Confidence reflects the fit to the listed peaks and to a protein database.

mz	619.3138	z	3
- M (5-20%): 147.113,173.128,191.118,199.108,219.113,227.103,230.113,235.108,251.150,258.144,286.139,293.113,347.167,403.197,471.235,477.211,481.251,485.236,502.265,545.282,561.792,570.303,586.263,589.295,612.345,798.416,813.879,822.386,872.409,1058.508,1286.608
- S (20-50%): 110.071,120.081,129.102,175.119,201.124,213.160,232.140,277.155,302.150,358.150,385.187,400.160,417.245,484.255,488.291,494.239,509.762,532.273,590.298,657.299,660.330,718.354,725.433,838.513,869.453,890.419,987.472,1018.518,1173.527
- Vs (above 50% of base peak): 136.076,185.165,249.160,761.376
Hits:
  IVYGHLDAPETQDIER [almost certain, 99%]
Modifications: none; Chemical formula: C81H126N22O28; Calculated mass: 1854.9112 Da; Error: +4.5 ppm; Share of listed intensity explained: 50%; Bond coverage: 11 of 15; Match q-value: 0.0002; Source protein: Aconitate hydratase, mitochondrial (A0A0F7SWH2)
Assigned peaks:
185.165	a2
136.076	immonium Y
761.376	y6
110.071	immonium H
532.273	y4
869.453	b8
987.472	y8
213.160	b2
660.330	y5
417.245	y3
358.150	YGH internal
494.239	y8 2+
175.119	y1
1173.527	y10
890.419	y7
798.416	b7
251.150	HL internal
872.409	y7-H2O
1058.508	y9
813.879	y14-NH3 2+
570.303	b5
485.236	y8-H2O 2+
471.235	YGHL internal
227.103	PE internal
822.386	y14 2+
199.108	PE-CO internal
230.113	TQ internal
Likely interfering peptide: DFHLLSHLQK (2+, m/z 619.34): y1 147.113, b3 400.160, y5 612.345, y6 725.433, y7 838.513

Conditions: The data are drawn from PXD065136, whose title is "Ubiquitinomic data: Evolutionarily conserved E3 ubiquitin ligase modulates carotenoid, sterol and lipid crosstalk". The sample derives from Phaffia rhodozyma. Experimental condition: strain: CBS 6938; genotype: wild type; material: cells; time: 12 h culture; extract: K-ε-GG ubiquitin remnant peptide enrichment. The peptides come from proteins digested with trypsin. Mass spectrometer Q Exactive HF-X, fragmentation HCD.